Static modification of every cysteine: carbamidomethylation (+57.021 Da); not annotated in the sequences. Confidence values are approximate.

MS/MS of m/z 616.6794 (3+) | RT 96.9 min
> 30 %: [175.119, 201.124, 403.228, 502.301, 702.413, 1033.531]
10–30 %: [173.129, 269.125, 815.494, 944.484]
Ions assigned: y1 +R 175.12 | y3 +VE 403.23 | y4 +V 502.30 | y6 +SL 702.41 | y7 +L 815.49 | b9 1033.53 | b8-18 944.48 | int(LS-28) 173.13 | int(LS) 201.12
Sequence: VFTRDELTALSLVVER, 0.90
PTMs: none
Formula: C82H138N22O26
Precursor error: +0.6 ppm
Explained intensity: 95%
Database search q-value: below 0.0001
Observed mass: 1847.016 Da
Order not shown by the fragments: V1-A9, S11-L12, V14-E15

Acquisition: The sample was taken from Microbacterium sp. LEw-1055. Sample conditions: strain: Viu22. The digest was prepared with trypsin. The experiment used Q Exactive HF as its mass spectrometer.